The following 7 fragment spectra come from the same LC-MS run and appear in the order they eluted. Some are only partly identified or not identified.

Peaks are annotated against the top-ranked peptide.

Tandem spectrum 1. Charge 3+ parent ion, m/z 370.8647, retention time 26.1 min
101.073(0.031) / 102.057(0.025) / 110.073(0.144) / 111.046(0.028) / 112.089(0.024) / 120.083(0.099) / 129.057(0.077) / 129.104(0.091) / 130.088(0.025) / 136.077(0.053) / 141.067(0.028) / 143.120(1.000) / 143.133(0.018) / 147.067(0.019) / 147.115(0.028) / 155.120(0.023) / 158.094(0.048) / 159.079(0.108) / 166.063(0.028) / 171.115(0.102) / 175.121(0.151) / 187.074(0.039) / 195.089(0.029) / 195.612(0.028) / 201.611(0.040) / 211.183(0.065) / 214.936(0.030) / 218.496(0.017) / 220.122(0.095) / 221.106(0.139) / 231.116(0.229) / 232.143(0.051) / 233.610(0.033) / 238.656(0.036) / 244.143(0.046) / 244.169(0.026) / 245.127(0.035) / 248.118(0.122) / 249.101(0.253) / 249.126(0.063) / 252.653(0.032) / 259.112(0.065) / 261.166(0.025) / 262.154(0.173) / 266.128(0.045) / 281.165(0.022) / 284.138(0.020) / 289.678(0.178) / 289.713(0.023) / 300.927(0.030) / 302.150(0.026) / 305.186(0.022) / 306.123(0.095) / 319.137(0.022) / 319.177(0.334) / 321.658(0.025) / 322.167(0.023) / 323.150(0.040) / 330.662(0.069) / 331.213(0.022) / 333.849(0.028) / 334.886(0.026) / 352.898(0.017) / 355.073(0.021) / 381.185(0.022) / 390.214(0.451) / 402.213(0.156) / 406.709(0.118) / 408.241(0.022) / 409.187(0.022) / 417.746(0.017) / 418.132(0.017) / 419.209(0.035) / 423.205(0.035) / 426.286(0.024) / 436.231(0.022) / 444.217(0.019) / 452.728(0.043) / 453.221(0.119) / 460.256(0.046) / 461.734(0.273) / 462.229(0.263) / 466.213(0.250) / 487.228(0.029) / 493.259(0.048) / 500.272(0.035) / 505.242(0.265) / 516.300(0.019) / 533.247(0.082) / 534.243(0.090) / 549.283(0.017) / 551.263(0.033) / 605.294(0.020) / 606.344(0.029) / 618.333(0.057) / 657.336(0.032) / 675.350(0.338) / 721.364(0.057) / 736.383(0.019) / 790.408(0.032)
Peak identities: y1+ +R at 175.121, y2+ +S at 262.154, y3+ +G at 319.177, y4+ +A at 390.214, y4++ at 195.612, y5+ +D at 505.242, y6+ +L at 618.333, y7+ +G at 675.350, y8++ +H at 406.709, b2+ +GI at 171.115, b4+ +QH at 436.231, b5+ +G at 493.259, b6+ +L at 606.344, y1-NH3+ at 158.094, y2-H2O+ at 244.143, y2-NH3+ at 245.127, y3-NH3+ at 302.150, y5-H2O+ at 487.228, y7-H2O+ at 657.336, y9-H2O++ at 461.734, y9-NH3++ at 462.229, b3-H2O+ at 281.165, b4-NH3+ at 419.209, a2+ at 143.120, a4+ at 408.241, int. DA-CO at 159.079, int. DA at 187.074, int. HG at 195.089, int. QH at 266.128, int. QHG at 323.150, int. HGLD at 423.205, imm Q at 101.073, imm H at 110.073, imm R-NH3 at 112.089
Rank 1: GIQHGLDAGSR (99%)

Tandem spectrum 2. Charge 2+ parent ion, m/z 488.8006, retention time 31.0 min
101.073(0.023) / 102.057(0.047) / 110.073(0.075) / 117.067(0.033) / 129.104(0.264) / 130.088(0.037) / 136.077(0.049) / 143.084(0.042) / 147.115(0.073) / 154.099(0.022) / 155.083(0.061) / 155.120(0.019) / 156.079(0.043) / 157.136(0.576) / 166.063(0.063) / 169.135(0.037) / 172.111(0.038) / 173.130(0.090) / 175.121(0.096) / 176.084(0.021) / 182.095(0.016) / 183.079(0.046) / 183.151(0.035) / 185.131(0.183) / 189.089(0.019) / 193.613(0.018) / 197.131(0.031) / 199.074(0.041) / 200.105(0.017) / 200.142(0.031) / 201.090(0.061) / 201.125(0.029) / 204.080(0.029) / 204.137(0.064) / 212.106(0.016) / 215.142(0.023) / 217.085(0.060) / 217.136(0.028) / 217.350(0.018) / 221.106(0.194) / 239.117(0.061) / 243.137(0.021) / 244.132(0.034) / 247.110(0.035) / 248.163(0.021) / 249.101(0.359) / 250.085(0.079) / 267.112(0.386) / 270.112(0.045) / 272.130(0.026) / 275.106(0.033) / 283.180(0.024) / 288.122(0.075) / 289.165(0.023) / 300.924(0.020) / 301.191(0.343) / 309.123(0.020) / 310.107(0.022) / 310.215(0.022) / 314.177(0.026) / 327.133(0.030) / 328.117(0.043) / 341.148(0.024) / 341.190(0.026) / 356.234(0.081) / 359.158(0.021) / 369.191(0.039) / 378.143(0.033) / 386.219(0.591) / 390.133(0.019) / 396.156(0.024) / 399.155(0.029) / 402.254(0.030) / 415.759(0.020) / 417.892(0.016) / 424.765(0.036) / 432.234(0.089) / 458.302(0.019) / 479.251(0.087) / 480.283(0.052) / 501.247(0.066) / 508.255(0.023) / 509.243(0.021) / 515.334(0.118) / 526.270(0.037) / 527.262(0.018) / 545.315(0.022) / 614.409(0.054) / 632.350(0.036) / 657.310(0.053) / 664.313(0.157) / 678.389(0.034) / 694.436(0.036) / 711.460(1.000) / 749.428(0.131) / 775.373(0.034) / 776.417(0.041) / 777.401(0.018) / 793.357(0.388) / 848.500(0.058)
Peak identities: y1+ +K at 147.115, y2+ +T at 248.163, y4+ +PL at 458.302, y6+ +YG at 678.389, y7+ +A at 749.428, y8+ +V at 848.500, y1-H2O+ at 129.104, y1-NH3+ at 130.088, p-NH3++ at 480.283, imm Y at 136.077
Rank 1: KVAYGPLTK (90%)

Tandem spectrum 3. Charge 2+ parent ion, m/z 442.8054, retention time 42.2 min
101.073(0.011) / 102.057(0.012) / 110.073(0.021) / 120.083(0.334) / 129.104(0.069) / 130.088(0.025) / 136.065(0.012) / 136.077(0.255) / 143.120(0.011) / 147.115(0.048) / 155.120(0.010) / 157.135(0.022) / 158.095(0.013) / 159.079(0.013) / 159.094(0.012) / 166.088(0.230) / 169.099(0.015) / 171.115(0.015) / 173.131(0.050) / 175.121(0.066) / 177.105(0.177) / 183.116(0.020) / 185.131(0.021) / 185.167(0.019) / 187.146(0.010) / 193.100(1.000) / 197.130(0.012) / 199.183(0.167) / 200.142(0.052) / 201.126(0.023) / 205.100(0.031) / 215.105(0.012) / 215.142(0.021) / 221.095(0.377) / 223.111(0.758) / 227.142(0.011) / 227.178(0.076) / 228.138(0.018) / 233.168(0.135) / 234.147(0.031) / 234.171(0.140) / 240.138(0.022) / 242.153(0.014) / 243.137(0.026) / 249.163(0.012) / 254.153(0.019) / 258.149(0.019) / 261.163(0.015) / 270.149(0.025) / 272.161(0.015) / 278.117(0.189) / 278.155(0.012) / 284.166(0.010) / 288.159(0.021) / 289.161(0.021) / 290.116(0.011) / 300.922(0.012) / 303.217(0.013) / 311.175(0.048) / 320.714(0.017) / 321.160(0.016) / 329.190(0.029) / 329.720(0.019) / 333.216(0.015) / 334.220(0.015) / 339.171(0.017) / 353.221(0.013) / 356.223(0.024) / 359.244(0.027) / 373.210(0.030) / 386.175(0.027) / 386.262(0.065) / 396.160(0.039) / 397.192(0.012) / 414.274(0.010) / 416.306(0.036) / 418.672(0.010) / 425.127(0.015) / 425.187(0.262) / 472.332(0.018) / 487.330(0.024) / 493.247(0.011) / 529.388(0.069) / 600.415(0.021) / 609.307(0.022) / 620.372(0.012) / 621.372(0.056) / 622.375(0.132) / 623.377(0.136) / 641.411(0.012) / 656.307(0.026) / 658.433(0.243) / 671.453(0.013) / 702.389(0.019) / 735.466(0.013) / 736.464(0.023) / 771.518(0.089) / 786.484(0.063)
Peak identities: y1+ +R at 175.121, y2+ +K at 303.217, y3+ +L at 416.306, y4+ +L at 529.388, y5+ +E at 658.433, y5++ at 329.720, y6+ +L at 771.518, y6++ at 386.262, b2+ +IL at 227.178, b3+ +E at 356.223, y1-NH3+ at 158.095, y5-NH3+ at 641.411, y5-H2O++ at 320.714, a2+ at 199.183, imm E at 102.057
Rank 1: ILELLKR (35%) / ILEILKR (35%) / LLELIKR (20%)

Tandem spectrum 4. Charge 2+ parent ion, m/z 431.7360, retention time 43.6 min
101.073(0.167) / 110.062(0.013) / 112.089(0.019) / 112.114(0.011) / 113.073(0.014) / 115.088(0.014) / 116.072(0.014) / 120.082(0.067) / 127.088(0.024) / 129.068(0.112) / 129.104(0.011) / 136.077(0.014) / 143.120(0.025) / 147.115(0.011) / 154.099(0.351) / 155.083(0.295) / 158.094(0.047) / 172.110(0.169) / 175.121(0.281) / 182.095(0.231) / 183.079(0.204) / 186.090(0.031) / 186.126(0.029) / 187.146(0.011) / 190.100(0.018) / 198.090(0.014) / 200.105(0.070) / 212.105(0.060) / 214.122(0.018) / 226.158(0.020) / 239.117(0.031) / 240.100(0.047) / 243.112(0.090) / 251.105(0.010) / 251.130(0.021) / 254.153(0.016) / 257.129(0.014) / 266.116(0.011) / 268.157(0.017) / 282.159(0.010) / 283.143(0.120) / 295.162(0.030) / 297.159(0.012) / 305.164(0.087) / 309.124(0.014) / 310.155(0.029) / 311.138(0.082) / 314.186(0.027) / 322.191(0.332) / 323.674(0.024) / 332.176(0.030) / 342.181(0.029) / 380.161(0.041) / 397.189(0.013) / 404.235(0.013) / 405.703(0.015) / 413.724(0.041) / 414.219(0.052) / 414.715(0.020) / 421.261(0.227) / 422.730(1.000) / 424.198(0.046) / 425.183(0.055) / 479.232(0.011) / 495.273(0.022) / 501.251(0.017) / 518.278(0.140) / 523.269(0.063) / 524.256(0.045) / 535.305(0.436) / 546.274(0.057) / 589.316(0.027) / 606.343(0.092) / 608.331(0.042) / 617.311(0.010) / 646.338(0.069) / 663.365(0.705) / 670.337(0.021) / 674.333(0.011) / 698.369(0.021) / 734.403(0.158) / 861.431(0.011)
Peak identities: y1+ +R at 175.121, y2+ +F at 322.191, y3+ +V at 421.261, y6+ +GGA at 606.343, y7+ +Q at 734.403, b2+ +QQ at 257.129, y1-NH3+ at 158.094, y2-NH3+ at 305.164, y3-NH3+ at 404.235, y6-NH3+ at 589.316, y6-NH3++ at 295.162, b2-H2O+ at 239.117, b2-NH3+ at 240.100, b5-H2O+ at 424.198, b5-NH3+ at 425.183, b6-H2O+ at 523.269, b6-NH3+ at 524.256, b7-H2O+ at 670.337, a1+ at 101.073, p-H2O++ at 422.730, int. GA at 129.068, int. QG at 186.090, int. QGG at 243.112, imm R-NH3 at 112.089, imm F at 120.082
Rank 1: QQGGAVFR (99%)

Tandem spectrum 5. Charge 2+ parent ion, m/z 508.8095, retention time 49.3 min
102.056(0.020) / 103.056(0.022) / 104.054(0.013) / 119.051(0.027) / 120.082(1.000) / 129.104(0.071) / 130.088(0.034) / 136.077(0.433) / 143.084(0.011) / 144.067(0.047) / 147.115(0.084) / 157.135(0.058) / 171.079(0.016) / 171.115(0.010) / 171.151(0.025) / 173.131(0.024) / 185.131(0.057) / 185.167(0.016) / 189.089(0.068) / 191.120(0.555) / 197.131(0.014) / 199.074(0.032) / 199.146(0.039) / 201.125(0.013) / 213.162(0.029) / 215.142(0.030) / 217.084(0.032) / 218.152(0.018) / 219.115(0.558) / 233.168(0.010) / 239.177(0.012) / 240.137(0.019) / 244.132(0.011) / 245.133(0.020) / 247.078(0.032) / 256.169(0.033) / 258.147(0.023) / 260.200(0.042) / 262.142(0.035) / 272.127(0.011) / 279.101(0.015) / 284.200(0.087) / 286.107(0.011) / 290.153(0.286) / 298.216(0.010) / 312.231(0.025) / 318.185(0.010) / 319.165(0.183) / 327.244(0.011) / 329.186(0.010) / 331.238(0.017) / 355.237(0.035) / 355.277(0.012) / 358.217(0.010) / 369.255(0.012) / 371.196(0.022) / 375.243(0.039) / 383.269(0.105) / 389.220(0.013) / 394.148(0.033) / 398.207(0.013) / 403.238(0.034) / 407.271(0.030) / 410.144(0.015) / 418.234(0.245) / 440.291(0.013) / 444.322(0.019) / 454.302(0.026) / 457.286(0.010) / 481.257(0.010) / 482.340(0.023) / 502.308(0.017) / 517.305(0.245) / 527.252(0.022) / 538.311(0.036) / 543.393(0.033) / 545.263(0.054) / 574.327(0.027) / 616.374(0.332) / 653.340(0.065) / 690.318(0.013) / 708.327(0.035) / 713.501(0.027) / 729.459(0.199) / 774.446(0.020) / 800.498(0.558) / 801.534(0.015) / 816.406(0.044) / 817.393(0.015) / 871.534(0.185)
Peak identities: y1+ +K at 147.115, y2+ +A at 218.152, y3+ +L at 331.238, y4+ +L at 444.322, y5+ +V at 543.393, y7+ +GI at 713.501, b2+ +DT at 217.084, y1-H2O+ at 129.104, y1-NH3+ at 130.088, y2-NH3+ at 201.125, b2-H2O+ at 199.074, b3-H2O+ at 286.107, a2+ at 189.089
Rank 1: DTSGIVLLAK (90%)
Probably mixed in: FAALVVVGDK (2+), giving b2+ at 219.115, y2+ at 262.142, b3+ at 290.153, y3+ at 319.165, b4+ at 403.238, y4+ at 418.234, b5+ at 502.308, y5+ at 517.305, y6+ at 616.374, y7+ at 729.459, y8+ at 800.498, y9+ at 871.534

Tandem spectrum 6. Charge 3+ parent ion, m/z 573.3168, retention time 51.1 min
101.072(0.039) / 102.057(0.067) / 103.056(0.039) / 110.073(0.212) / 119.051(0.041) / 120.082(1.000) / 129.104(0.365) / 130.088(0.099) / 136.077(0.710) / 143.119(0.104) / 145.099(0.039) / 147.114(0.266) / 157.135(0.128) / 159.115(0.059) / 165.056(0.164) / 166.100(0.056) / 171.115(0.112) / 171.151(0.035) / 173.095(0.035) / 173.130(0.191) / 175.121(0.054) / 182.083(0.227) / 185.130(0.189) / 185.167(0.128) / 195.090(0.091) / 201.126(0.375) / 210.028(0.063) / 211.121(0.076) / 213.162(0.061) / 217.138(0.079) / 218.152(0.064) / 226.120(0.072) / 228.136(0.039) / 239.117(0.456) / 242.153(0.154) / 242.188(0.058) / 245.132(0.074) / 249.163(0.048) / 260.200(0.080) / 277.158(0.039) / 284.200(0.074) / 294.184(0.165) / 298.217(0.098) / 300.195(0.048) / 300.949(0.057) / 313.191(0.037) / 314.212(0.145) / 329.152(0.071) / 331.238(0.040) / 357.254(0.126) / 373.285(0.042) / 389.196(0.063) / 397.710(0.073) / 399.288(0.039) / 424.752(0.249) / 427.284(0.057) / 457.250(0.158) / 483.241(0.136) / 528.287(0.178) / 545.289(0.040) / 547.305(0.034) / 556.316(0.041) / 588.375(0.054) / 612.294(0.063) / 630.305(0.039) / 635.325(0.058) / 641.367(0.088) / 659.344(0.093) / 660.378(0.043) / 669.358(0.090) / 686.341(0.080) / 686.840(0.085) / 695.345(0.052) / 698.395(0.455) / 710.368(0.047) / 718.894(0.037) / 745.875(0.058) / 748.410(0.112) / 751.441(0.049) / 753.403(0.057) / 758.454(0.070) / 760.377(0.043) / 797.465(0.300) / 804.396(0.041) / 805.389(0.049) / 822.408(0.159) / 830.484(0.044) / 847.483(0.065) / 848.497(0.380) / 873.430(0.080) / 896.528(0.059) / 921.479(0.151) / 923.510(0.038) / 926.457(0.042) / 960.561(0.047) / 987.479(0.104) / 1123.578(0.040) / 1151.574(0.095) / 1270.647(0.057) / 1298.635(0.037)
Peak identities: y1+ +K at 147.114, y2+ +F at 294.184, y3+ +Y at 457.250, y4+ +A at 528.287, y5+ +I at 641.367, y6+ +G at 698.395, y7+ +V at 797.465, y8+ +V at 896.528, b2+ +LK at 242.188, b6+ at 659.344, b7+ +Y at 822.408, b8+ +V at 921.479, y1-H2O+ at 129.104, y1-NH3+ at 130.088, y2-NH3+ at 277.158, b7-H2O+ at 804.396, b7-NH3+ at 805.389, int. GIA at 242.153, imm F at 120.082, imm Y at 136.077
Rank 1: LKTDNSYVVGIAYFK (99%)
Probably mixed in: LALVLTQMQK (2+), giving b2+ at 185.130, b3+ at 298.217, y5+ at 635.325, y6+ at 748.410, y7+ at 847.483, y8+ at 960.561

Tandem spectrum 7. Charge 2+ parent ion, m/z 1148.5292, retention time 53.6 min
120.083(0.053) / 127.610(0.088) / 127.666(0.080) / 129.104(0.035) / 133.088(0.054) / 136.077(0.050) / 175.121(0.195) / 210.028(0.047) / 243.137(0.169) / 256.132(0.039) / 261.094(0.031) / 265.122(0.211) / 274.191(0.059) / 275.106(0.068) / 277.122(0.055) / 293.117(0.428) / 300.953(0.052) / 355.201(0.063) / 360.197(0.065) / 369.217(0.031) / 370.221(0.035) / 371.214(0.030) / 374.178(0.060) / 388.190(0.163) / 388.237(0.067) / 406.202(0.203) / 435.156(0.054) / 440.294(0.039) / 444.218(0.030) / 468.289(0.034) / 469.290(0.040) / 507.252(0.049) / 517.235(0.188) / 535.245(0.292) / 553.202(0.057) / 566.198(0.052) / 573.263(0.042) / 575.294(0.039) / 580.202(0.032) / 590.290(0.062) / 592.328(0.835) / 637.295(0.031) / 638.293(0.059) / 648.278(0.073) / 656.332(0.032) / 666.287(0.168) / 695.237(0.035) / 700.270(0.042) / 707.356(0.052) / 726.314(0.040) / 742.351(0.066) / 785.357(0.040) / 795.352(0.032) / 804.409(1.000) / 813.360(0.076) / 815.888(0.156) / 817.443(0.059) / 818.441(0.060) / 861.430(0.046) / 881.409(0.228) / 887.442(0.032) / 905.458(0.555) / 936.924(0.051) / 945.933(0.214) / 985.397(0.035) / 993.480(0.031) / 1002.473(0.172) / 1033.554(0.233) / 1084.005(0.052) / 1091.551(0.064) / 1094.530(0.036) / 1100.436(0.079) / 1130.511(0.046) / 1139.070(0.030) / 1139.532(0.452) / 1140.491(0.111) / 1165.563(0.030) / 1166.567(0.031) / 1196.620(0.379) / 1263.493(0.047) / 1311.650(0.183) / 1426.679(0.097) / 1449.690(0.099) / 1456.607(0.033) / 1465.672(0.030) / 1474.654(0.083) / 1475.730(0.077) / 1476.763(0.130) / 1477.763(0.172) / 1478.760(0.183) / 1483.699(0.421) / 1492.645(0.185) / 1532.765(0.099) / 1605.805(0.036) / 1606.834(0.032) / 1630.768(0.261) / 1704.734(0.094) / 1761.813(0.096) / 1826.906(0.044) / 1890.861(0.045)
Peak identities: y1+ +R at 175.121, y2+ +V at 274.191, y3+ +N at 388.237, y5+ +GF at 592.328, y6+ +D at 707.356, y7+ +P at 804.409, y8+ +T at 905.458, y9+ +K at 1033.554, y10+ +Y at 1196.620, y11+ +D at 1311.650, y11++ at 656.332, y12+ +D at 1426.679, y13+ +G at 1483.699, y13++ at 742.351, y14+ +F at 1630.768, y14++ at 815.888, y15+ +M at 1761.813, y15++ at 881.409, y16+ +E at 1890.861, y16++ at 945.933, y17++ +I at 1002.473, y18++ +Y at 1084.005, b2+ +EY at 293.117, b3+ +I at 406.202, b4+ +E at 535.245, b5+ +M at 666.287, b6+ +F at 813.360, b9+ +GDD at 1100.436, b10+ +Y at 1263.493, b12+ +KT at 1492.645, b13++ +P at 795.352, b14+ +D at 1704.734, y8-H2O+ at 887.442, y16-H2O++ at 936.924, b2-H2O+ at 275.106, b3-H2O+ at 388.190, b4-H2O+ at 517.235, b5-H2O+ at 648.278, a2+ at 265.122, a4+ at 507.252, a5+ at 638.293, p-H2O++ at 1139.532, int. IE at 243.137, int. EM at 261.094, int. IEM at 374.178, int. FGDD at 435.156, imm F at 120.083, imm Y at 136.077
Rank 1: EYIEMFGDDYKTPDGFNVR (99%)

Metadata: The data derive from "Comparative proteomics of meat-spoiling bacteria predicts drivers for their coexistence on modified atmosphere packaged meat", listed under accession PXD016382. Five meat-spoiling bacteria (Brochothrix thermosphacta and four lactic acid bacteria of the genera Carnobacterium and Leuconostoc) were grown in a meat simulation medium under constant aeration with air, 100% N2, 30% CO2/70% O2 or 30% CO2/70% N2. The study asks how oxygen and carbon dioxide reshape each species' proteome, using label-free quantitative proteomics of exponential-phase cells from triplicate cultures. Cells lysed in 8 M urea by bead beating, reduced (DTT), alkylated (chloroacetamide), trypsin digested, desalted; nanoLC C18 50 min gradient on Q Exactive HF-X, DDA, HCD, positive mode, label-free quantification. Experimental condition: material: bacterial cells; medium: meat simulation medium; time: exponential growth phase. The protease used was trypsin. Measured on Q Exactive HF-X (HCD).